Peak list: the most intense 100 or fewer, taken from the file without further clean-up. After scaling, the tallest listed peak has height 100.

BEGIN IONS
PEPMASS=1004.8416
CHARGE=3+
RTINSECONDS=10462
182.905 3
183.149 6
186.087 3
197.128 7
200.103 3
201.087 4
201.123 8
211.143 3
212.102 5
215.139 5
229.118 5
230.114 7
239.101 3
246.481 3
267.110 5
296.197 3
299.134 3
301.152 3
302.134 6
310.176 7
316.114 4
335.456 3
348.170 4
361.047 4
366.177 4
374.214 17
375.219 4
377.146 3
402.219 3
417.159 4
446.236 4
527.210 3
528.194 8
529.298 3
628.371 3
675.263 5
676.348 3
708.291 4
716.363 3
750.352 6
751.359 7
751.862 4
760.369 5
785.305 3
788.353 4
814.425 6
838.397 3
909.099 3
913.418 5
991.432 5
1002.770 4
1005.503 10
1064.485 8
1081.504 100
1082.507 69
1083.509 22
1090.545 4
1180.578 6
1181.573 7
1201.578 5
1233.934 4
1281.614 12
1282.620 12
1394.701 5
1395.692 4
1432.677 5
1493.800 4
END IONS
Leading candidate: QTAEDFLGEKVTEAVITVPAYFNDAQR
Reliability: 0.90
PTMs: none; Intensity explained: 75%; Cleavages seen: 11 of 26; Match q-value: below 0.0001; Protein match: Chaperone protein DnaK (dnaK, Q8KEP3); Measured neutral mass: 3011.503 Da
Explained peaks:
1081.504,y9
1082.507,y9 iso1
1083.509,y9 iso2
374.214,y3
1281.614,y11
1282.620,y11 iso1
1064.485,y9-NH3
201.123,internal-VT
528.194,b5-NH3
1181.573,y10 iso1
230.114,b2
197.128,internal-VP
751.359,b14-H2O²⁺
1180.578,y10
302.134,internal-TAE
750.352,y6
212.102,b2-H2O
215.139,internal-IT
991.432,b9
760.369,b14²⁺
1394.701,y12
913.418,y7
675.263,b6-NH3
1201.578,b11-NH3
1395.692,y12 iso1
375.219,y3 iso1
316.114,internal-AED
1493.800,y13
751.862,b14-H2O²⁺ iso1
201.087,internal-AE
788.353,b7-NH3
417.159,internal-TAED
527.210,b5-H2O
377.146,internal-FND
200.103,internal-AQ
301.152,b3

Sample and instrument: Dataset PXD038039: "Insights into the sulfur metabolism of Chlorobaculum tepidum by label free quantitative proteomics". Sample species: Chlorobaculum tepidum TLS. Conditions of this sample: material: whole cell lysate; time: 20 hours post incubation. Enzyme: trypsin. Fragmentation was done with HCD.